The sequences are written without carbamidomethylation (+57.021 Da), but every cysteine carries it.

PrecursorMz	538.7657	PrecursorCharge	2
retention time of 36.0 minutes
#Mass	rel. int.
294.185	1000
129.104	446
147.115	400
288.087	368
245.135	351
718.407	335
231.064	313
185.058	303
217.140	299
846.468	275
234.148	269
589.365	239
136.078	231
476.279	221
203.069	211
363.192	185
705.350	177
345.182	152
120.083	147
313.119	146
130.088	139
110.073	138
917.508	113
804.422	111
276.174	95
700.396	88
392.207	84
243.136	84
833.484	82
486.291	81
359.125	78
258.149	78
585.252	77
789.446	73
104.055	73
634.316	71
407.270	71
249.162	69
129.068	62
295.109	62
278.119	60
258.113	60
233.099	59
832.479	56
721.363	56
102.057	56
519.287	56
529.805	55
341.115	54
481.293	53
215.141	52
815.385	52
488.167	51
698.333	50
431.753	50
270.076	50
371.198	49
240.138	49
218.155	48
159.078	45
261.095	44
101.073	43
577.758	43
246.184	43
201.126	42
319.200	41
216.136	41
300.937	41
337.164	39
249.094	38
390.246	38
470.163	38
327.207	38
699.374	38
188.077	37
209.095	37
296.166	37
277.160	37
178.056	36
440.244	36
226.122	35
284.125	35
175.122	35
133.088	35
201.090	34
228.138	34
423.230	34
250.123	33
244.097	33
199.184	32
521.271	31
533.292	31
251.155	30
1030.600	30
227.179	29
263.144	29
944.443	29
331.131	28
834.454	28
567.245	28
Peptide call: DN(+0.98)GAEIIESK (confidence 98%)
Mass error: +12.5 ppm
Intensity explained: 41%
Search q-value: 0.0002
Taxon: Carnobacterium maltaromaticum
Order taken from the database: D1-N2
Peak assignments: 129.10 = y1-H2O, 147.12 = y1, 288.09 = b3, 718.41 = y6, 231.06 = b2, 846.47 = y8, 234.15 = y2, 589.37 = y5, 476.28 = y4, 203.07 = a2, 363.19 = y3, 345.18 = y3-H2O, 130.09 = y1-NH3, 700.40 = y6-H2O, 359.13 = b4, 789.45 = y7, 258.11 = GAE internal, 102.06 = immonium E, 341.12 = b4-H2O, 488.17 = b5, 270.08 = b3-H2O, 371.20 = GAEI internal, 216.14 = y2-H2O, 470.16 = b5-H2O, 244.10 = N(+0.98)GA internal, 331.13 = a4

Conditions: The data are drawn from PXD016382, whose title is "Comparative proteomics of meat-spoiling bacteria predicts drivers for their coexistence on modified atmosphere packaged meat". The sample: material: bacterial cells; medium: meat simulation medium; time: exponential growth phase. enzyme=trypsin. MS2 spectra: HCD, acquired on Q Exactive HF-X.